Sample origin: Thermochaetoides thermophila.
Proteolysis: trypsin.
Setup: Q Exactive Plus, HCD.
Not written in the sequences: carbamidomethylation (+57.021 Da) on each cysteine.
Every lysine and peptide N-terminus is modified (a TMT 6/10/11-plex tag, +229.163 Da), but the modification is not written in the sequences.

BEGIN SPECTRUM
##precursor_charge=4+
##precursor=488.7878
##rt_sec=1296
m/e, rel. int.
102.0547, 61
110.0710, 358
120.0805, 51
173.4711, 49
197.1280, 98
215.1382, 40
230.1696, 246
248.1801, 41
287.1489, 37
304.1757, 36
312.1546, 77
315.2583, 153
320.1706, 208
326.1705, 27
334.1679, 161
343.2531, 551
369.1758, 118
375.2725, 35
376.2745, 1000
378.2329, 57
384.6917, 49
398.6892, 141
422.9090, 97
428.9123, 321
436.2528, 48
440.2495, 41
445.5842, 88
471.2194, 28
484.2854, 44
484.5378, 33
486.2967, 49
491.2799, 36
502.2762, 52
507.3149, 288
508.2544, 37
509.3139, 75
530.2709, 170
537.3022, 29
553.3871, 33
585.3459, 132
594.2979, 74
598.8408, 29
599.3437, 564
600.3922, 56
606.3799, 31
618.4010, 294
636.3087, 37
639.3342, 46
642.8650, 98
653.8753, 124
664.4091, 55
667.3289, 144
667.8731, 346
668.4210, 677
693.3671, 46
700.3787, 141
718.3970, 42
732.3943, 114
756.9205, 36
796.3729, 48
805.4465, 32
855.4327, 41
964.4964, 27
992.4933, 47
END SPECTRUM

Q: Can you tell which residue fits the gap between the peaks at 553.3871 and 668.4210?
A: The match is aspartate (D): gap 115.0339, residue mass 115.0269.

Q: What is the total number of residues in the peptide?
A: It contains 12 residues.

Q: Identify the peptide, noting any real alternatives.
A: IPIDFRPEHEIK
Assignment confidence: 0.99
Not ruled out: none

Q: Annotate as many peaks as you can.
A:
- 102.0547: E immonium
- 110.0710: H immonium
- 120.0805: F immonium
- 230.1696: intact tag
- 304.1757: int(FR)
- 315.2583: a1
- 326.1705: int(PID)
- 343.2531: b1
- 376.2745: y1
- 378.2329: y4++
- 428.9123: y8+++
- 445.5842: b9+++
- 484.2854: parent-H2O++++
- 484.5378: parent-H2O++++ isotope
- 486.2967: b6++
- 491.2799: y6++
- 530.2709: int(FRPE)
- 537.3022: y11+++
- 553.3871: b3
- 599.3437: b8++
- 600.3922: y3-H2O
- 618.4010: y3
- 642.8650: y8++
- 667.8731: b9++
- 668.4210: b4
- 700.3787: y9++
- 732.3943: b10++
- 756.9205: y10++
- 805.4465: y11++

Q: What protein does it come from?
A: Xylanolytic transcriptional activator regulatory domain-containing protein (CTHT_0029070, G0S819, Chaetomium thermophilum), residues 524 to 535.

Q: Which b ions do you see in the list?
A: b1, b3, b4, b6, b8, b9 and b10.